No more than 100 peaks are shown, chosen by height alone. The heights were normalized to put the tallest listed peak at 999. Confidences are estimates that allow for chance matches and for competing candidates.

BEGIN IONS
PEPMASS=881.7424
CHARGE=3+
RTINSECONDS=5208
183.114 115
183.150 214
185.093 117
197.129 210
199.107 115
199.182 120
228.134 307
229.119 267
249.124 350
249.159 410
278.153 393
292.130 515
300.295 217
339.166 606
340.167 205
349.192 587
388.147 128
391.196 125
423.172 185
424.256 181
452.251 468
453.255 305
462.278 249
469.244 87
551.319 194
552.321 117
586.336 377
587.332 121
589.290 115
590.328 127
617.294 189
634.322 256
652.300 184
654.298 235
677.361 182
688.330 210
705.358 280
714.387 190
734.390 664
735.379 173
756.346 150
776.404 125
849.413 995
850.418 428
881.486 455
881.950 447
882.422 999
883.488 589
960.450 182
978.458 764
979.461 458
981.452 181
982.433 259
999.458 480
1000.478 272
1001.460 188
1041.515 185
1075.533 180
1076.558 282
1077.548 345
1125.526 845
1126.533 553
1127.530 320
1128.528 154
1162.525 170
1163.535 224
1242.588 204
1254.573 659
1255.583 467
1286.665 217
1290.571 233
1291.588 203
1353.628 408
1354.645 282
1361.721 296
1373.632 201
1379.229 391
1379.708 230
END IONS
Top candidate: YLGSNVAYMYQVEFEDGSQIAMK
Confidence: 0.99
Also possible: -
Modifications: none; Formula: C118H175N27O38S2; Theoretical neutral mass: 2642.2033 Da; Precursor mass error: +0.8 ppm; Intensity explained: 53%; Bonds covered: 15 of 22; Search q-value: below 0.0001; Species: Mus musculus; Neutral mass: 2642.205 Da; Residues whose order the peaks leave open: Y1-V6, Y8-M9, M22-K23
Matched peaks:
y2+	278.153
y3+	349.192
y4+	462.278
y5+	590.328
y6+	677.361
y7+	734.390
y8+	849.413
y9+	978.458
y10+	1125.526
y11+	1254.573
y12+	1353.628
b6+	634.322
b7+	705.358
b9+	999.458
b10+	1162.525
b11+	1290.571
y9-H2O+	960.450
b6-NH3+	617.294
b7-NH3+	688.330
b9-H2O+	981.452
b9-NH3+	982.433
a2+	249.159
int(QV)	228.134
int(VE)	229.119
int(YQ)	292.130
int(DGSQ)	388.147
int(YQV)	391.196
int(MYQ)	423.172
y8+ M+1	850.418
y9+ M+1	979.461
y10+ M+1	1126.533
y10+ M+2	1127.530
y10+ M+3	1128.528
b10+ M+1	1163.535
y11+ M+1	1255.583

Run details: The sample originates from Mus musculus. Sample conditions: material: nuclear extract; extract: GFP-trap immunoprecipitate. Protease: trypsin. Fragmentation by HCD; spectra measured on Q Exactive HF-X.